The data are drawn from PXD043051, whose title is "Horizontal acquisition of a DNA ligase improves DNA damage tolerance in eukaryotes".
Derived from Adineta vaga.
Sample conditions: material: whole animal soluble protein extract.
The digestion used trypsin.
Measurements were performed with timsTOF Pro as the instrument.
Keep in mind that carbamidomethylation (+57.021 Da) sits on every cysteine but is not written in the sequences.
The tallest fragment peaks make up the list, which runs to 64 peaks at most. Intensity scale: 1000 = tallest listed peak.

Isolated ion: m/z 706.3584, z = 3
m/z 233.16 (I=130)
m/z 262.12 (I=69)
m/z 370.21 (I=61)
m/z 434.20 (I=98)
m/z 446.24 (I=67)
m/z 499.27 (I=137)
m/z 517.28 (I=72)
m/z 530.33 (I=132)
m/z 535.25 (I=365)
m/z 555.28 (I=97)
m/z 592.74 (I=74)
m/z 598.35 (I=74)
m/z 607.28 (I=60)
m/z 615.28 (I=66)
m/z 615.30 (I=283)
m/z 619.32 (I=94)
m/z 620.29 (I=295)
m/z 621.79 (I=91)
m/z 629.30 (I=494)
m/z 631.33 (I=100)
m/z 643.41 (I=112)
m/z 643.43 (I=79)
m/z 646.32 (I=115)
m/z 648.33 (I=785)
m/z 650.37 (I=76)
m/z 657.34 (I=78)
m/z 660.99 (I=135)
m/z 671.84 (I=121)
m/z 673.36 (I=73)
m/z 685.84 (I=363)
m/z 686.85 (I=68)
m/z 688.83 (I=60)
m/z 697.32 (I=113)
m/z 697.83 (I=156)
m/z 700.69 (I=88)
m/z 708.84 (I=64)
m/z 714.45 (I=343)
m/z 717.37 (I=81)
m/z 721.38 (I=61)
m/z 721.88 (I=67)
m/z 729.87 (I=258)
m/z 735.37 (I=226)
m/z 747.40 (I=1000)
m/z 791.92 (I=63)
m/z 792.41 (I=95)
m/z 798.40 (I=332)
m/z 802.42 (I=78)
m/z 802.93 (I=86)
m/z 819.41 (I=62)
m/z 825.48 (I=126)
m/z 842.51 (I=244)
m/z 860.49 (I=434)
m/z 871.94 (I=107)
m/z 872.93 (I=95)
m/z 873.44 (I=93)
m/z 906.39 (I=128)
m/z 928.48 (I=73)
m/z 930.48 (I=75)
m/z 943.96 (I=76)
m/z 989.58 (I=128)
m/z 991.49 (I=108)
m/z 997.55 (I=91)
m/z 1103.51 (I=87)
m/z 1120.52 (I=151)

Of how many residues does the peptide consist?
A total of 18 residues.

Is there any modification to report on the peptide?
No.

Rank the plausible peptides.
FNLFHCSITHLVLTSDGR (confident)

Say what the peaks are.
{"y7": 747.40, "y6": 648.33, "b10++": 629.30, "y8": 860.49, "y5": 535.25, "b11++": 685.84, "y14++": 798.40, "b10-H2O++": 620.29, "y13++": 729.87, "b12++": 735.37, "b9": 1120.52, "y9++": 499.27, "b7": 906.39, "y15++": 871.94, "y4": 434.20, "b13++ isotope": 792.41, "y16+++": 619.32, "y9": 997.55, "parent-NH3+++": 700.69, "b9-NH3": 1103.51, "y17+++": 657.34, "y16++": 928.48, "b2": 262.12, "b13++": 791.92}